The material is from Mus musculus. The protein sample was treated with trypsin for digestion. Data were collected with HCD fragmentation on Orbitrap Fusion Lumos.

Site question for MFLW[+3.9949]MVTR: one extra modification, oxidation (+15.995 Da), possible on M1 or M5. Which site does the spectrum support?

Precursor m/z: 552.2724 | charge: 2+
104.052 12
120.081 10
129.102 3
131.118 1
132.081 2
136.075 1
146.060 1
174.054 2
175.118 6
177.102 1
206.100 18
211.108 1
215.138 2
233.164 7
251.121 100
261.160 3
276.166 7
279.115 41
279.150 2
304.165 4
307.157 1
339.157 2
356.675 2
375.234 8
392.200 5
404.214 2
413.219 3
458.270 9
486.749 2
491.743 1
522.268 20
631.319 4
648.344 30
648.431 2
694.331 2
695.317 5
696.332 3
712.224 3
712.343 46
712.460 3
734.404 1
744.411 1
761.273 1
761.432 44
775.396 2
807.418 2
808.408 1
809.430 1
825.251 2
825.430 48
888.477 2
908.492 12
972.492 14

The peptide is MFLW[+3.9949]M[+15.9949]VTR; the site is M5. Judged by b2 at 279.115, y5 at 712.343 and y6 at 825.430, the fit is to M5 and not to M1.

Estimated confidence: 90%
Assigned peaks: 175.118 is y1 | 276.166 is y2 | 375.234 is y3 | 522.268 is y4 | 712.343 is y5 | 356.675 is y5++ | 825.430 is y6 | 413.219 is y6++ | 972.492 is y7 | 486.749 is y7++ | 279.115 is b2 | 392.200 is b3 | 458.270 is y4-CH4SO | 648.344 is y5-CH4SO | 694.331 is y5-H2O | 695.317 is y5-NH3 | 761.432 is y6-CH4SO | 807.418 is y6-H2O | 808.408 is y6-NH3 | 404.214 is y6-H2O++ | 908.492 is y7-CH4SO | 251.121 is a2 | 233.164 is int(FL-CO) | 261.160 is int(FL) | 304.165 is int(LW[+3.9949]) | 104.052 is imm. M | 120.081 is imm. F